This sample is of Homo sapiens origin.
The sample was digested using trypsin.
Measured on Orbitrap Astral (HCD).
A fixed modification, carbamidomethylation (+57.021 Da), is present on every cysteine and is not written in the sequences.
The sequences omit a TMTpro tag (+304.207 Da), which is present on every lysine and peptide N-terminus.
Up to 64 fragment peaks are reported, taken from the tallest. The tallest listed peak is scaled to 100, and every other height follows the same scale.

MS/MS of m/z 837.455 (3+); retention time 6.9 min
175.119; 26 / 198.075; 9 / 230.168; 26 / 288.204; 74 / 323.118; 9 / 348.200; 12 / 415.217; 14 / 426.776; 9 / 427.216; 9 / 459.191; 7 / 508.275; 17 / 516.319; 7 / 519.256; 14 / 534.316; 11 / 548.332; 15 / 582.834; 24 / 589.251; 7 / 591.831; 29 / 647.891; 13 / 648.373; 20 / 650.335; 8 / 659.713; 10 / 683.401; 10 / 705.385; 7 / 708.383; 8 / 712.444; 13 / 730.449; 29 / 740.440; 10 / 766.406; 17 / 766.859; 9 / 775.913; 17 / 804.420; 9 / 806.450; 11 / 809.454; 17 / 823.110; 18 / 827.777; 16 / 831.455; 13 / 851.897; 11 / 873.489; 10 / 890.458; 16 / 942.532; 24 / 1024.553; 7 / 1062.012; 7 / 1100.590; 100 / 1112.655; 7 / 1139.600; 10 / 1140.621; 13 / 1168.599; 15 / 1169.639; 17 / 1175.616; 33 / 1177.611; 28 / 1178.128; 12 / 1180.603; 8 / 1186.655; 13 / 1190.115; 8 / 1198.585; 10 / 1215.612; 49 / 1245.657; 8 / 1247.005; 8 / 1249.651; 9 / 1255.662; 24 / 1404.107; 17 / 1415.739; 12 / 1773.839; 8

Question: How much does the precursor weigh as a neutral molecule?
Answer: Multiplying (m/z − 1.00728) by 3 gives a neutral mass of 2509.343 Da.

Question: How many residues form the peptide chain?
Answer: Its length is 17 residues.

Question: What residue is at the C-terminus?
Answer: Arginine, symbol R.

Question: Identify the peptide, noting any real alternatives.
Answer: KDENSIN(+0.98)GTPDITVEIR [secure]

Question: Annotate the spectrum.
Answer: 175.12 -> y1; 288.20 -> y2; 426.78 -> b2^2; 427.22 -> int(TPDI); 516.32 -> y4; 582.83 -> b5-H2O^2; 591.83 -> b5^2; 648.37 -> b6^2; 708.38 -> y13^2; 712.44 -> y6-H2O; 730.45 -> y6; 775.91 -> b9-H2O^2; 831.46 -> p-H2O^3; 942.53 -> y8; 1100.59 -> y10; 1198.59 -> y11-NH3; 1215.61 -> y11; 1415.74 -> y13; 1773.84 -> y16

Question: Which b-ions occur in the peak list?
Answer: b2, b5 and b6.

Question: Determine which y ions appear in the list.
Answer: y1, y2, y4, y6, y8, y10, y11, y13 and y16.

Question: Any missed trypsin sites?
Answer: Total missed: 1 (after K1).

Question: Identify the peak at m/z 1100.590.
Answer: For m/z 1100.590, the assignment is y10: the last 10 residues (GTPDITVEIR), charge 1+.